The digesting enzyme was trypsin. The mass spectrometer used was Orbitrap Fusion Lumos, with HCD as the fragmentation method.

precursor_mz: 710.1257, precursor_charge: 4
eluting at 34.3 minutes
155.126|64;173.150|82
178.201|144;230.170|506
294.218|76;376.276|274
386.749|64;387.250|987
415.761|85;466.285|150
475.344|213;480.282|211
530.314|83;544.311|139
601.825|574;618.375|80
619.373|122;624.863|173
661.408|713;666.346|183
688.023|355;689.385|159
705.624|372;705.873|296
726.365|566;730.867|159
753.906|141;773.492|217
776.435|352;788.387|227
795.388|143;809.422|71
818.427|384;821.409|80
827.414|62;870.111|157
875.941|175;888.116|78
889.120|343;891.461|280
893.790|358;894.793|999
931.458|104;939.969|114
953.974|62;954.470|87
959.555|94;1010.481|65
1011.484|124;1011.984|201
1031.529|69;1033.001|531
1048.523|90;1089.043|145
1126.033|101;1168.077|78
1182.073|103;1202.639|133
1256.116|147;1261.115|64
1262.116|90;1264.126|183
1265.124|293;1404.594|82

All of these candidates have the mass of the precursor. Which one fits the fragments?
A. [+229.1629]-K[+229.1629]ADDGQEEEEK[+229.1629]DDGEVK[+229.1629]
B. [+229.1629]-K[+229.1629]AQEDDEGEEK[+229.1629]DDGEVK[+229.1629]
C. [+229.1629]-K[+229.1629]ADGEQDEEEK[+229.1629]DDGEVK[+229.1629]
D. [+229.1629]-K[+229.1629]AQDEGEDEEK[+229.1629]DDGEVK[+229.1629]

Choose C, [+229.1629]-K[+229.1629]ADGEQDEEEK[+229.1629]DDGEVK[+229.1629]. b and y ion matches: 26 for A, 20 for B, 32 for C and 22 for D.

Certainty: 0.99
Peak labels:
- 230.170: whole tag
- 294.218: b1++
- 376.276: y1
- 387.250: b3++
- 415.761: b4++
- 475.344: y2
- 480.282: b5++
- 544.311: b6++
- 601.825: b7++
- 624.863: y7++
- 661.408: y4
- 666.346: b8++
- 688.023: b12+++
- 689.385: y8++
- 705.624: precursor-H2O++++
- 705.873: precursor-NH3++++
- 726.365: b13+++
- 730.867: b9++
- 753.906: y9++
- 773.492: b3
- 776.435: y5
- 788.387: b15+++
- 795.388: b10++
- 809.422: y10-H2O++
- 818.427: y10++
- 821.409: b16+++
- 875.941: y11++
- 891.461: y6
- 931.458: y12-NH3++
- 939.969: y12++
- 959.555: b5
- 1031.529: b12++
- 1033.001: y14++
- 1089.043: b13++
- 1126.033: y16++
- 1182.073: b15++
- 1202.639: b7